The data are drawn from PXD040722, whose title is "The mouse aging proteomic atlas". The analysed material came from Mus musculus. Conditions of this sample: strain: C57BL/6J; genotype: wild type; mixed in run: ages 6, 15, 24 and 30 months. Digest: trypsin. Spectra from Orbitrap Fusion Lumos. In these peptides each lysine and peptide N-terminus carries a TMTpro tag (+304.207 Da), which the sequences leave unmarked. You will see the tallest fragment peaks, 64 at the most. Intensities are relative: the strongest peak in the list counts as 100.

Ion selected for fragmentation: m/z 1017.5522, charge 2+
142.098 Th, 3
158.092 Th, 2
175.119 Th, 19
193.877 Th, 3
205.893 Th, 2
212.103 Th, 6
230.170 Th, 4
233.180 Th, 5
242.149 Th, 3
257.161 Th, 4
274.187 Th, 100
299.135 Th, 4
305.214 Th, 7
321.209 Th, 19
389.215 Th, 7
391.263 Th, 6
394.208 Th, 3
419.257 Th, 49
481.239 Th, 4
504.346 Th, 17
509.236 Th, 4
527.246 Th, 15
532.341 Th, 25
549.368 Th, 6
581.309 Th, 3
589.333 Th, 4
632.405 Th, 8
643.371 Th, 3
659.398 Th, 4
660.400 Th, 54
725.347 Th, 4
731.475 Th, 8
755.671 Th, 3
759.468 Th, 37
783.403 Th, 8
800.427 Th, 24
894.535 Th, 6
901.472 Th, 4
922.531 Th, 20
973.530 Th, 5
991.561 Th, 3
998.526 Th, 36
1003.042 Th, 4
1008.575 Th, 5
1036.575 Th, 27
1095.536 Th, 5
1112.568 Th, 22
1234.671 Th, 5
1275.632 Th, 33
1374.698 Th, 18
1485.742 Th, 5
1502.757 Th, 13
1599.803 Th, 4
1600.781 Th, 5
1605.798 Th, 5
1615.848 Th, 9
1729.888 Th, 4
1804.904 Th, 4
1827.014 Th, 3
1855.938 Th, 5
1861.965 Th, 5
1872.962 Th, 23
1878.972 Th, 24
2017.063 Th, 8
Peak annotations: 175.119 is y1 +R, 274.187 is y2 +V, 389.215 is y3 +D, 589.333 is y5 +SL, 800.427 is y7 +PN, 901.472 is y8 +T, 998.526 is y9 +P, 1112.568 is y10 +N, 1275.632 is y11 +Y, 1374.698 is y12 +V, 1502.757 is y13 +Q, 1615.848 is y14 +I, 419.257 is b1 +N, 532.341 is b2 +I, 660.400 is b3 +Q, 759.468 is b4 +V, 922.531 is b5 +Y, 1036.575 is b6 +N, 1234.671 is b8 +PT, 158.092 is y1-NH3, 257.161 is y2-NH3, 783.403 is y7-NH3, 1095.536 is y10-NH3, 1485.742 is y13-NH3, 643.371 is b3-NH3, 391.263 is a1, 504.346 is a2, 632.405 is a3, 731.475 is a4, 894.535 is a5, 1008.575 is a6, 212.103 is int(NP), 242.149 is int(IQ), 299.135 is int(PNS), 527.246 is int(PNSLD), 305.214 is intact tag
Proposed sequence: NIQVYNPTPNSLDVR (prob. 0.99)
Modified residues: only the fixed ones
Formula: C83[13C]7H145N23[15N]2O28
Calculated mass: 2033.0866 Da
Precursor error: +1.6 ppm
Explained intensity: 79%
Bonds covered: 12 of 14
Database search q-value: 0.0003
Protein: Collagen alpha-1(XII) chain (Col12a1, Q60847)
Residues: 1941-1955
Organism: Mus musculus
Neutral mass: 2033.090 Da
Residues the ladder does not order: P9-N10, S11-L12